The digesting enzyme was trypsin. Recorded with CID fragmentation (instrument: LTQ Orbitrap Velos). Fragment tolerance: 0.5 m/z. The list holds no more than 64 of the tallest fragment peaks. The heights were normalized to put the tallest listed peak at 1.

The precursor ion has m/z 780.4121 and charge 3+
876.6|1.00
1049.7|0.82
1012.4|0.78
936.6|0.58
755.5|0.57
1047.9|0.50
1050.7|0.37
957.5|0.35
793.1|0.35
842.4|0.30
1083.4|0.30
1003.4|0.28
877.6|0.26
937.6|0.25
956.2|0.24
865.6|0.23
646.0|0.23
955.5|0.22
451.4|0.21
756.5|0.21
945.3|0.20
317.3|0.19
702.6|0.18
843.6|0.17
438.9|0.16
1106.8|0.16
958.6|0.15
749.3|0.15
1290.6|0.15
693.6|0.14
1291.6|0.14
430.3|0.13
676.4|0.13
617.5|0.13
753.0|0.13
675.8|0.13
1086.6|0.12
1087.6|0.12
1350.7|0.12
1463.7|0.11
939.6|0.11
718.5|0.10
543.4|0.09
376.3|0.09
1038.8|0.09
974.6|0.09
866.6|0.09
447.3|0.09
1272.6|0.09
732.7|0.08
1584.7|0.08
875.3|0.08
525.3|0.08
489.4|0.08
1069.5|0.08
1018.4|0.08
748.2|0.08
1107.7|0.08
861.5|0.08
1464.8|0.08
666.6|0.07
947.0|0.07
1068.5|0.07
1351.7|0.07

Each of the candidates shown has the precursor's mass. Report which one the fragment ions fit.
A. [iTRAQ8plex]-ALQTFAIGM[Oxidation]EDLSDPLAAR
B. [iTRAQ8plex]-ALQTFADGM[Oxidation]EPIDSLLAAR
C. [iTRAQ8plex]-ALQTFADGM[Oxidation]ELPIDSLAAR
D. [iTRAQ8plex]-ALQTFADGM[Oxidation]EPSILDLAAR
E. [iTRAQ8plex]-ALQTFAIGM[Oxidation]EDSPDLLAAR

Option E. Compare the matched b and y ions: 18 for A, 12 for B, 12 for C, 11 for D and 20 for E.

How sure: 99%
Fragment matches: y3 at 317.3; y4 at 430.3; y5 at 543.4; y7 at 755.5; y8 at 842.4; y9 at 957.5; y10 at 1086.6; y12 at 1290.6; y12++ at 646.0; y13++ at 702.6; b1 at 376.3; b2 at 489.4; b4 at 718.5; b5 at 865.6; b6 at 936.6; b7 at 1049.7; b8 at 1106.8; b11++ at 749.3; b12 at 1584.7; b12++ at 793.1; b15++ at 955.5; b16++ at 1012.4; b17++ at 1047.9; b18++ at 1083.4; y10-H2O at 1068.5; y10-NH3 at 1069.5; y12-H2O at 1272.6; y13-H2O++ at 693.6; y5-H2O or b7++ at 525.3; b3 or y11++ at 617.5; y7 isotope at 756.5; y8 isotope at 843.6; b5 isotope at 866.6; b6 isotope at 937.6; y9 isotope at 958.6; b7 isotope at 1050.7; b8 isotope at 1107.7; y12 isotope at 1291.6